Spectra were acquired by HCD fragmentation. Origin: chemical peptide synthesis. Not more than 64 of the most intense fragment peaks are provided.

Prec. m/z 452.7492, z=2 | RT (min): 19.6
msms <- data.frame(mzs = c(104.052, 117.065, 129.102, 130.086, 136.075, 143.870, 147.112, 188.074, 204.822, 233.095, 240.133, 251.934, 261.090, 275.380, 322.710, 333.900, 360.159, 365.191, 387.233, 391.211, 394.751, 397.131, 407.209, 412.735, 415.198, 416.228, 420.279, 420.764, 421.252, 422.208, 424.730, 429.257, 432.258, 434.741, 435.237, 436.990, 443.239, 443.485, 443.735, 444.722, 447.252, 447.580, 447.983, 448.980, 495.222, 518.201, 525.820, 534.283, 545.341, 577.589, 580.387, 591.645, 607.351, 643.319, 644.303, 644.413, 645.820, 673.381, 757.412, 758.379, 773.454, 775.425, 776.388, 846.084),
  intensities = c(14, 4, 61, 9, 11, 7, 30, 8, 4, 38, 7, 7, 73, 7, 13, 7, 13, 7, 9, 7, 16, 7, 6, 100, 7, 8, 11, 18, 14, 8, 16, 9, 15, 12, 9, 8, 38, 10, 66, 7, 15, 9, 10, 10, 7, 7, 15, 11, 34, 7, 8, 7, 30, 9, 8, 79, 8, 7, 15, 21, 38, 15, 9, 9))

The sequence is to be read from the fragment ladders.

The neutral mass of the precursor (m/z 452.7492, 2+) is 903.484 Da.

y series read C-terminus first; origin at water plus a proton (19.018):
y1 147.112: +128.094 = K
y3 432.258: +285.146 = a gap that may be E + R, or V + W (this step gives no order)
y4 545.341: +113.083 = L/I
y5 644.413: +99.072 = V
y6 773.454: +129.041 = E
Gap from the last y ion to MH+: 131.04 = M

b series (read from the N-terminus; start 1.007, a proton):
b2 261.090: +260.083 = a gap that may be E + M (this step gives no order)
b3 360.159: +99.069 = V
b(n) 758.379: +398.220 = a gap, not read here
The last b ion falls 128.10 short of MH+ minus water, which corresponds to K

Sequence with mass gaps: MEVL[285.146]K. L is written for L/I.

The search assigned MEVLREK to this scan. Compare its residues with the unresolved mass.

RE weighs 285.144, for the gap of 285.146.
Calculated mass 903.485 Da; observed 903.484 Da.

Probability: 95%
Fragment annotation:
644.413	y5
261.090	b2
129.102	y1-H2O
233.095	a2
773.454	y6
545.341	y4
147.112	y1
758.379	b6
432.258	y3
104.052	imm M
360.159	b3
322.710	y5^2
387.233	y6^2
130.086	y1-NH3